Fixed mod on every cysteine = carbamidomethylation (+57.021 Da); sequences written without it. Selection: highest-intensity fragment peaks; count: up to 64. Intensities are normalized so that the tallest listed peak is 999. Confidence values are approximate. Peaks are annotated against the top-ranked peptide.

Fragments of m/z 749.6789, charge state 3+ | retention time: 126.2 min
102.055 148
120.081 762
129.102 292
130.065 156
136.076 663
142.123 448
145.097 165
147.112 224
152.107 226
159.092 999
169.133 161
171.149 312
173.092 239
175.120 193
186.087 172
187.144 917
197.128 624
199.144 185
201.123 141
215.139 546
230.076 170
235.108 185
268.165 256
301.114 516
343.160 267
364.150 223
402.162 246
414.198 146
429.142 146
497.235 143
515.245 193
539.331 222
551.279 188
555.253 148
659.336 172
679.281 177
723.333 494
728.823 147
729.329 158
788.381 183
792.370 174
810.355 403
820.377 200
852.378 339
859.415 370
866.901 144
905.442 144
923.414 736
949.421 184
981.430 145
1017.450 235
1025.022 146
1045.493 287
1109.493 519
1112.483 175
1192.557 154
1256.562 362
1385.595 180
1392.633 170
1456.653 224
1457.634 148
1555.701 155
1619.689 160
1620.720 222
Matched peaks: y1 +K (147.112) | y4 +EM[Oxidation]K (551.279) | y6 +GD (723.333) | y7 +E (852.378) | y8 +A (923.414) | y9 +W (1109.493) | y9 2+ (555.253) | y10 +F (1256.562) | y11 +E (1385.595) | y12 +A (1456.653) | y12 2+ (728.823) | y13 +Y (1619.689) | y13 2+ (810.355) | y14 2+ +I (866.901) | y16 2+ +ND (981.430) | b2 +LT (215.139) | b5 +AND (515.245) | y1-H2O (129.102) | y6-CH4SO (659.336) | y7-CH4SO (788.381) | y8-CH4SO (859.415) | y9-CH4SO (1045.493) | y10-CH4SO (1192.557) | y12-CH4SO (1392.633) | y13-CH4SO (1555.701) | b2-H2O (197.128) | b3-H2O (268.165) | b5-H2O (497.235) | a2 (187.144) | int TA-CO (145.097) | int TA (173.092) | int AN (186.087) | int ND (230.076) | int YA (235.108) | int AND (301.114) | int NDI (343.160) | int YAE (364.150) | int TAND (402.162) | int ANDI (414.198) | Imm-E (102.055) | Imm-F (120.081) | Imm-Y (136.076) | Imm-W (159.092) | y12 2+ isotope (729.329)
First choice: LTANDIYAEFWAEGDEM[Oxidation]KK
Certainty: secure, 99%
Chemical formula: C100H147N23O34S
Calculated monoisotopic mass: 2246.0202 Da
Explained intensity: 78%
Bonds covered: 13 of 18
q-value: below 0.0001
Observed mass: 2246.015 Da

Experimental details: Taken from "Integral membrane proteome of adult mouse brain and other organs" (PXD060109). The sample was obtained from Mus musculus. Experimental condition: genotype: wild type; material: forebrain; extract: integral membrane fraction (carbonate-extracted); time: adult. The digest was prepared with trypsin.